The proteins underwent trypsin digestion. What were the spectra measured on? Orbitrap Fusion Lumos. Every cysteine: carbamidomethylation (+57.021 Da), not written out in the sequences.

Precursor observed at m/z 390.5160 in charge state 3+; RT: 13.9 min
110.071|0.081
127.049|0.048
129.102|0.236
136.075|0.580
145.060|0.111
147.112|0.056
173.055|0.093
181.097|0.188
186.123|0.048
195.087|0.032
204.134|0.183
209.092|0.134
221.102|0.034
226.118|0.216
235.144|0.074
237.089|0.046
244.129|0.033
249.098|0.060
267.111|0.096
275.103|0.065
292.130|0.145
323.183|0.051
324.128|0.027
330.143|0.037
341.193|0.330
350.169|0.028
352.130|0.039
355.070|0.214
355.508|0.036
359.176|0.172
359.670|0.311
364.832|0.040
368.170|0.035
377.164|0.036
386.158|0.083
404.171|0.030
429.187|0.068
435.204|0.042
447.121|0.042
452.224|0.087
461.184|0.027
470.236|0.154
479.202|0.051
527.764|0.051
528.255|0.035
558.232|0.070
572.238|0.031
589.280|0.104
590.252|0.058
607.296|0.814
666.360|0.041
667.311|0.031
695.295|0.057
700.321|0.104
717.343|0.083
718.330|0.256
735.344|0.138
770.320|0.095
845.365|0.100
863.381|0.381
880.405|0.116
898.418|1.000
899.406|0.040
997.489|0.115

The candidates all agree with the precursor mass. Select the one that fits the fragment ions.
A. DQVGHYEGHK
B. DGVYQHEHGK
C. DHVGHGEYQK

DGVYQHEHGK, choice B. Tally of matched b and y ions: 4 for A, 10 for B and 3 for C.

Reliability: confident, 99%
Fragment annotation: 110.07 (imm. H) | 129.10 (y1-18) | 136.08 (imm. Y) | 145.06 (a2) | 147.11 (y1) | 173.06 (b2) | 186.12 (y2-18) | 195.09 (internal HG) | 204.13 (y2) | 244.13 (a3) | 249.10 (internal HE-18) | 267.11 (internal HE) | 292.13 (internal YQ) | 323.18 (y3-18) | 324.13 (internal EHG) | 341.19 (y3) | 359.18 (y6-18^2) | 359.67 (y6-17^2) | 386.16 (internal HEH-18) | 404.17 (internal HEH) | 429.19 (internal YQH) | 452.22 (y4-18) | 470.24 (y4) | 527.76 (y9^2) | 528.26 (internal VYQH) | 558.23 (internal YQHE) | 589.28 (y5-18) | 607.30 (y5) | 717.34 (y6-18) | 718.33 (y6-17) | 735.34 (y6) | 880.41 (y7-18) | 898.42 (y7) | 997.49 (y8)